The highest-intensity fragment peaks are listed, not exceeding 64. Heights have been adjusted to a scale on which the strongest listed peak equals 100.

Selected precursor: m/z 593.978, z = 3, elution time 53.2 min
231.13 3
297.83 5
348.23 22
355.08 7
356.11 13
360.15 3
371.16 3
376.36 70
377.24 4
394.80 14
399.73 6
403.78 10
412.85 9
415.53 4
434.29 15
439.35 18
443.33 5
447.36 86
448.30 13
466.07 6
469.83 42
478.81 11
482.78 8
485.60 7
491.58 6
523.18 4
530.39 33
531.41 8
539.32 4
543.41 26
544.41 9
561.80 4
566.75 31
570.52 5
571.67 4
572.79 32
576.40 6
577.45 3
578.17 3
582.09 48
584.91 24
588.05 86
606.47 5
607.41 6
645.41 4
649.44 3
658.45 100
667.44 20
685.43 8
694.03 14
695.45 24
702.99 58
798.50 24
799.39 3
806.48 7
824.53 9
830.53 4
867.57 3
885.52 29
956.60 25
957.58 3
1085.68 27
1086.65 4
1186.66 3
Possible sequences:
  [TMT6plex]-NPEDLSAETM[Oxidation]AK[TMT6plex], 0.99
Calculated mass: 1778.9126 Da
Matched intensity: 73%
Bonds covered: 9 of 11
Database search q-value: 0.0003
Protein: Protein phosphatase methylesterase 1 (PPME1, Q9Y570)
Order not shown by the fragments: N1-E3
Matched peaks:
y1	376.36
y2	447.36
y3^2	297.83
y4	695.45
y4^2	348.23
y5	824.53
y5^2	412.85
b3	570.52
b4	685.43
b5	798.50
b6	885.52
b6^2	443.33
b7	956.60
b7^2	478.81
b8	1085.68
b8^2	543.41
b9	1186.66
b11^2	702.99
y3-H2O	576.40
y5-H2O	806.48
y6-H2O^2	439.35
y7-H2O^2	482.78
y8-H2O^2	539.32
b6-H2O	867.57
b6-H2O^2	434.29
b7-H2O^2	469.83
b9-H2O^2	584.91
b10-H2O^2	658.45
b11-H2O^2	694.03
b4-H2O or b10^2	667.44
prec-H2O^3	588.05
y1+i	377.24
b5+i	799.39
b7+i	957.58
b8+i	1086.65

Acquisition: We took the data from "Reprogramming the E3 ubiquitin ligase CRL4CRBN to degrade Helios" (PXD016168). Taxonomy: Homo sapiens. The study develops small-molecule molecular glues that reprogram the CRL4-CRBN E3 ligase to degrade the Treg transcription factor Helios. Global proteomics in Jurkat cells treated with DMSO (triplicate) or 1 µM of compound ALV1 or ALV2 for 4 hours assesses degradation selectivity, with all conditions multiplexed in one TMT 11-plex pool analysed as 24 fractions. Recorded for this sample: run type: fraction series; strain: Jurkat; material: cells; health: T-cell acute lymphoblastic leukemia cell line; time: 4 hours; tmt channels: vehicle (DMSO) x3, ALV1 1 µM, ALV2 1 µM; fraction: 13. Proteins were subjected to digestion with trypsin. Spectra were acquired by CID fragmentation; the instrument was Orbitrap Fusion Lumos. Fragment masses are of low resolution, good to about 0.5 m/z.